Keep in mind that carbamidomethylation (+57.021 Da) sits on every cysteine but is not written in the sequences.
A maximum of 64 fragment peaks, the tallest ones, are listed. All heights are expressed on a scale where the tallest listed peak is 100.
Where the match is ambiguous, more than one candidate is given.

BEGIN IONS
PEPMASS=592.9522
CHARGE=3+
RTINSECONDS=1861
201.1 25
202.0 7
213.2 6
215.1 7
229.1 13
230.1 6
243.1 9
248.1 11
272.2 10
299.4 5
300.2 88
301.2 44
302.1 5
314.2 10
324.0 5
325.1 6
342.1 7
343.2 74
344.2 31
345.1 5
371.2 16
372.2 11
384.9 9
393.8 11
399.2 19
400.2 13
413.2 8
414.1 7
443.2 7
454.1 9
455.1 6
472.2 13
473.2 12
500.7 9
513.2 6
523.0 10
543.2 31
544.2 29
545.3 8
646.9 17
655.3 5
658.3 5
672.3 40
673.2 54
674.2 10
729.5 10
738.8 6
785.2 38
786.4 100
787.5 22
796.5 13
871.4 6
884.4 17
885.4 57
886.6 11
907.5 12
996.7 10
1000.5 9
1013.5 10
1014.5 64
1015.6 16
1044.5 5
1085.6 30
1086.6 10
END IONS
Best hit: NADAIFTHSNSLEETK [0.90]
Molecular formula: C75H117N21O29 | Explained intensity: 7% | Bond coverage: 6 of 15 | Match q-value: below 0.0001 | Protein: N-acetyl-S-alkylcysteine sulfoxide monooxygenase (cmoJ, O34974) | Position in protein: 230-245 | Observed mass: 1775.835 Da
Identified fragments: 646.9 is y11^2 | 796.5 is y14^2 | 907.5 is y8 | 248.1 is y2 | 523.0 is y9^2 | 454.1 is y8^2 | 738.8 is y13^2 | 1044.5 is y9

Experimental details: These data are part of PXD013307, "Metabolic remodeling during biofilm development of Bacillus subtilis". The sample originates from Bacillus subtilis subsp. subtilis NCIB 3610 = ATCC 6051 = DSM 10. The sample: strain: NCIB 3610; material: pellicle biofilm cells; time: 28 h. Peptides were generated by digestion with trypsin. MS/MS fragmentation: HCD. MS2 resolution: low (0.5 m/z tolerance).